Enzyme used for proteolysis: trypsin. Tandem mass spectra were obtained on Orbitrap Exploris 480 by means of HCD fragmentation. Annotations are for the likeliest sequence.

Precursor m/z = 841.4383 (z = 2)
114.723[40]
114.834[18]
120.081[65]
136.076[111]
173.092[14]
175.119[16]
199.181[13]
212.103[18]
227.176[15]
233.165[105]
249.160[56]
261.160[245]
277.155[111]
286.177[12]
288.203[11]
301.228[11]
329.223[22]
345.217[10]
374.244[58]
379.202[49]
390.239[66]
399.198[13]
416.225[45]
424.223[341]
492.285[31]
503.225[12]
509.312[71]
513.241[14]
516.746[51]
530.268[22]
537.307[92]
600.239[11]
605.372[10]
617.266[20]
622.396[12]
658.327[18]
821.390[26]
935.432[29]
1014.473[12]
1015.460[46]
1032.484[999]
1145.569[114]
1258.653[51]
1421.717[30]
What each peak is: y1 +R = 175.119 | y4 +PSG = 416.225 | y5 +N = 530.268 | y6 +Q = 658.327 | y7 +Y = 821.390 | y8 +N = 935.432 | y9 +P = 1032.484 | y9^2 = 516.746 | y10 +I = 1145.569 | y11 +L = 1258.653 | y12 +Y = 1421.717 | b2 +FL = 261.160 | b3 +Y = 424.223 | b4 +L = 537.307 | y4-17 = 399.198 | y5-17 = 513.241 | y9-18 = 1014.473 | y9-17 = 1015.460 | a2 = 233.165 | a4 = 509.312 | int LI-28 = 199.181 | int PN = 212.103 | int LI = 227.176 | int LY-28 = 249.160 | int LY = 277.155 | int LYL = 390.239 | int PNYQ = 503.225 | int PNYQN = 617.266 | Imm-F = 120.081 | Imm-Y = 136.076
Peptide call: FLYLIPNYQNPSGR 99%
PTMs: none
Elemental formula: C79H116N20O21
Calculated monoisotopic mass: 1680.8624 Da
Matched intensity: 90%
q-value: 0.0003
Neutral mass: 1680.862 Da
Order not fixed by the main ion series: F1-L2, P11-G13